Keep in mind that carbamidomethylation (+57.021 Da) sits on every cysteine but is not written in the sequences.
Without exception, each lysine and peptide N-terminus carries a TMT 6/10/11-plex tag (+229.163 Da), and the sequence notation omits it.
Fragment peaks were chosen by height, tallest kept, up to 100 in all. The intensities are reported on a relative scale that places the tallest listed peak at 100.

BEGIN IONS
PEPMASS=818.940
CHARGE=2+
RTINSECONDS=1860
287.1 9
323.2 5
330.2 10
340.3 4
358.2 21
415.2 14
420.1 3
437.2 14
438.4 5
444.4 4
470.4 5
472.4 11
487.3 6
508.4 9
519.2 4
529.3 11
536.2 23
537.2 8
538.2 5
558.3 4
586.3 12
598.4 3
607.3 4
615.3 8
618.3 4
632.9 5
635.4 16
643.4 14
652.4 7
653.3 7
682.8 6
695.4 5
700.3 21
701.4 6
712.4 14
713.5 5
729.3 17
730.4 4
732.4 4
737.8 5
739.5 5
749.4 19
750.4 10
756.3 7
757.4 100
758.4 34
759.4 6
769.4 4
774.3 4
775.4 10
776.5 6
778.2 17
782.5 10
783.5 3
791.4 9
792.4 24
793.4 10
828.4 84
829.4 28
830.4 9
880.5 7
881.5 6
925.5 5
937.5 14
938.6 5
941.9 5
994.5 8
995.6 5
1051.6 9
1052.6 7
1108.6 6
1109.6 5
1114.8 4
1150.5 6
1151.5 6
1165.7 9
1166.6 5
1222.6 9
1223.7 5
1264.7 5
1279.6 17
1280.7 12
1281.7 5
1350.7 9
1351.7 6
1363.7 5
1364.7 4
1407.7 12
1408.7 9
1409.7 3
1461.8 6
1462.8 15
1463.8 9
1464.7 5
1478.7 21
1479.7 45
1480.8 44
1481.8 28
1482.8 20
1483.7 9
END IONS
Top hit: GAGGGGGGGAPPQNVVR
Est. probability: 99%
Share of listed intensity explained: 58%
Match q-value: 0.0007
Source protein: UV excision repair protein RAD23 (PECAL_4P20190, A0A8J2SQ80)
Location: 309-325
Organism: Pelagomonas calceolata
Observed mass: 1635.865 Da
Order not shown by the fragments: P12-Q13
Interpreted peaks:
487.3	y_4
712.4	y_6 +PQ
880.5	y_8 +AP
937.5	y_9 +G
994.5	y_10 +G
1051.6	y_11 +G
1108.6	y_12 +G
1165.7	y_13 +G
1222.6	y_14 +G
1279.6	y_15 +G
1350.7	y_16 +A
287.1	b_1 +G
358.2	b_2 +A
415.2	b_3 +G
472.4	b_4 +G
529.3	b_5 +G
586.3	b_6 +G
643.4	b_7 +G
700.3	b_8 +G
757.4	b_9 +G
828.4	b_10 +A
925.5	b_11 +P
1150.5	b_13 +PQ
1264.7	b_14 +N
1363.7	b_15 +V
1462.8	b_16 +V
598.4	y_5-NH3
695.4	y_6-NH3
791.4	y_7-H2O
792.4	y_7-NH3
340.3	b_2-H2O
739.5	b_9-H2O
330.2	a_2
558.3	a_6
729.3	a_9
701.4	b_8 13C
713.5	y_6 13C
758.4	b_9 13C
793.4	y_7-NH3 13C
829.4	b_10 13C
938.6	y_9 13C
995.6	y_10 13C
1052.6	y_11 13C
1109.6	y_12 13C
1166.6	y_13 13C
1223.7	y_14 13C
1280.7	y_15 13C
1351.7	y_16 13C
1364.7	b_15 13C
1463.8	b_16 13C

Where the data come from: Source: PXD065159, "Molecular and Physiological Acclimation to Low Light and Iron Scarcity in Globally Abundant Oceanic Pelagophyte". The sample is from Pelagomonas calceolata. The study examines how the marine pelagophyte Pelagomonas calceolata acclimates to combined iron and light limitation. Cultures grown at high or low light and iron replete, deplete, or iron-resupplied were sampled at day and night for TMT-labelled proteomics, pooled into five TMT 10-plex sets with internal reference channels and fractionated by high-pH chromatography. Experimental condition: strain: CCMP1756; material: cells; medium: Aquil synthetic seawater; mixed conditions: iron replete, deplete and resupply at high and low light, day and night, plus pooled reference; fraction: 3. The protein sample was treated with trypsin for digestion. The measurements used LTQ Orbitrap Velos as the mass spectrometer and CID for fragmentation. The fragment scans are low resolution (about ±0.5 m/z).